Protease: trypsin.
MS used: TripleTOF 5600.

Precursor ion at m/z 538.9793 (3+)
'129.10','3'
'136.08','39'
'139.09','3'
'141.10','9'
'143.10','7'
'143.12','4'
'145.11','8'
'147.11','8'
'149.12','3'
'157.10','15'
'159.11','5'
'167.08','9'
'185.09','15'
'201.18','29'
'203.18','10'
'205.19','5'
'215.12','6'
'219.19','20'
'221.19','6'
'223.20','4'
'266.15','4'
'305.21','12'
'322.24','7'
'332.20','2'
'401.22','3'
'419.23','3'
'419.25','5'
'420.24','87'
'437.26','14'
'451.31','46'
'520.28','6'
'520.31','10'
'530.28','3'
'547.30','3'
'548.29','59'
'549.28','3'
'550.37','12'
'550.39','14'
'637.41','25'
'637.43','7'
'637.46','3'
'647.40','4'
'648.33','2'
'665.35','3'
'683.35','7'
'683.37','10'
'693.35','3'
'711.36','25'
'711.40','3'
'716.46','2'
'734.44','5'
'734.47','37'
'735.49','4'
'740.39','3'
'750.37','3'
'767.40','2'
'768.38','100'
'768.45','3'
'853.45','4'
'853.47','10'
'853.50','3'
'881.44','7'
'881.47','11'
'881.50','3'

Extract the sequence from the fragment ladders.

Precursor m/z 538.9793, charge 3+, neutral mass 1613.916 Da.

y ladder as read from the C-terminus, with water plus a proton (19.018) as the base:
y1 451.31: +432.29 = K(+304.21)
y2 550.39: +99.08 = V
y3 637.41: +87.02 = S
y4 734.47: +97.06 = P
Between the last y ion and the whole peptide (MH+): 880.45 = residues left unassigned

In the b series, reading runs from the N-terminus and begins at a proton (1.007):
b1 420.24: +419.23 = D with the terminal +304.21
b2 548.29: +128.05 = Q
b3 711.36: +163.07 = Y
b4 768.38: +57.02 = G
b5 881.47: +113.09 = L/I

Calculated mass 1613.924 Da; matched peptide [iTRAQ8plex]-DQYGIPSVK[iTRAQ8plex]. The ladders do not distinguish L from I.

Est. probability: 99%
Explained peaks: imm Y at 136.08 | int PS-CO at 157.10 | int PS-H2O at 167.08 | int PS at 185.09 | tag ion at 305.21 | b_1 at 420.24 | y_1 at 451.31 | a_2 at 520.31 | b_2-H2O at 530.28 | b_2 at 548.29 | y_2 at 550.39 | y_3 at 637.41 | a_3 at 683.37 | b_3-H2O at 693.35 | b_3 at 711.36 | y_4-H2O at 716.46 | y_4 at 734.47 | y_4 iso1 at 735.49 | a_4 at 740.39 | b_4-H2O at 750.37 | b_4 at 768.38 | a_5 at 853.47 | b_5 at 881.47